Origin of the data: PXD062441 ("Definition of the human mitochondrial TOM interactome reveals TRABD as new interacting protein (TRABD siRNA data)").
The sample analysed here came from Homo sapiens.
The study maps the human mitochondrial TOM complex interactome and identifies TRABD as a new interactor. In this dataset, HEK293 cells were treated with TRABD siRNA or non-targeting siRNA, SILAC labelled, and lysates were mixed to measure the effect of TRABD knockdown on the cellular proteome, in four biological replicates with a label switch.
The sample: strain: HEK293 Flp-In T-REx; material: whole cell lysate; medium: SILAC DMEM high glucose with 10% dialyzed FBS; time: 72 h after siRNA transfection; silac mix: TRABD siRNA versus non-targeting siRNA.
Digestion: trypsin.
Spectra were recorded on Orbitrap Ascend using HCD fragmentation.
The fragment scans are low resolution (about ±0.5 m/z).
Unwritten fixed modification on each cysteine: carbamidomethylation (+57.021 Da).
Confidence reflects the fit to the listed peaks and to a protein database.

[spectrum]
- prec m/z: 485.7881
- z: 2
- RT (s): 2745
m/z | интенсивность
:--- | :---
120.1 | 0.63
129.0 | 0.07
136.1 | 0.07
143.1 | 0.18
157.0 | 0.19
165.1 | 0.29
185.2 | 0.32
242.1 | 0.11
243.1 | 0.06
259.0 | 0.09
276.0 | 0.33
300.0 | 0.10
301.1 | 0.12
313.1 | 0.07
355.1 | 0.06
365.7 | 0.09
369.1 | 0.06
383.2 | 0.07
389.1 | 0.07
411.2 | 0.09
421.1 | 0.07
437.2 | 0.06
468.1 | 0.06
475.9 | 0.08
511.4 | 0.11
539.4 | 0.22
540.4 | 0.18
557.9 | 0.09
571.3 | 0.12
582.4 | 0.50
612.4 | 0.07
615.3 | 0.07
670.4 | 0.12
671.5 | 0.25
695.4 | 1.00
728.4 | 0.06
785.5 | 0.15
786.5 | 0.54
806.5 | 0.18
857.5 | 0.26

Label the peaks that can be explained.
y1: 185.2
b2-NH3: 259.0
b2: 276.0
y3: 383.2
y4: 511.4
b5-NH3: 571.3
y5: 582.4
b6-NH3: 670.4
y6: 695.4
b7: 786.5
y7-NH3: 806.5

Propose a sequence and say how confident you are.
FQIAQVVR(+10.01)
Conf.: 99%

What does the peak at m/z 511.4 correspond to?
m/z 511.4 = y4; the last 4 residues (QVVR), charge 1+.